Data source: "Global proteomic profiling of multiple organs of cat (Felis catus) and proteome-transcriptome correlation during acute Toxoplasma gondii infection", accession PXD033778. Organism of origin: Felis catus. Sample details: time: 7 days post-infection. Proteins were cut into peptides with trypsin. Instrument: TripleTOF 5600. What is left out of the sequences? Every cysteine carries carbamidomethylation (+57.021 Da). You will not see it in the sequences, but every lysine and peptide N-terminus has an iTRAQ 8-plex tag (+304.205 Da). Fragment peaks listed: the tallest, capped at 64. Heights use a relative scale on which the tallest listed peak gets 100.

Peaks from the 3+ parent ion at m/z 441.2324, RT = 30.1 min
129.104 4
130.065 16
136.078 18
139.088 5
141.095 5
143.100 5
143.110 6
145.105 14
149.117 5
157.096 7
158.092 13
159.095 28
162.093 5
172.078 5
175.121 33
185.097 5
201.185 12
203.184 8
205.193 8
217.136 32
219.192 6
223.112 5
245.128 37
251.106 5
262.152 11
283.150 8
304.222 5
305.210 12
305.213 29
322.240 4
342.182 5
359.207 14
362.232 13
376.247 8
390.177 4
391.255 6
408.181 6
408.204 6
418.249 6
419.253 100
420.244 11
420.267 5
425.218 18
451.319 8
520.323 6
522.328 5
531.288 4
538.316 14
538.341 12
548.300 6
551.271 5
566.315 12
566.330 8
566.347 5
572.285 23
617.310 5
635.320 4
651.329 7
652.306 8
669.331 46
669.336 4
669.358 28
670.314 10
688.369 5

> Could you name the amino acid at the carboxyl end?
It is arginine (R).

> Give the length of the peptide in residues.
A total of 8 residues.

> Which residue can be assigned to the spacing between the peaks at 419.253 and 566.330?
gap=147.077; residue=phenylalanine (F); residue mass=147.068

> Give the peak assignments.
136.078 [imm Y], 158.092 [y1-NH3], 175.121 [y1], 245.128 [y2-NH3], 262.152 [y2], 305.213 [tag ion], 391.255 [a1], 408.181 [y3-NH3], 419.253 [b1], 425.218 [y3], 566.330 [b2], 572.285 [y4], 651.329 [y5-H2O], 652.306 [y5-NH3], 669.336 [y5]

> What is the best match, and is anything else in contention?
NFSPFYSR, 99%

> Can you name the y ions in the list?
y1, y2, y3, y4 and y5.

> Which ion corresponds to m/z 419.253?
m/z 419.253: b1, the first residue (N), charge 1+.

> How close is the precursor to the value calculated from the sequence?
The calculated value is m/z 441.2329, and the resulting error is -1.2 ppm.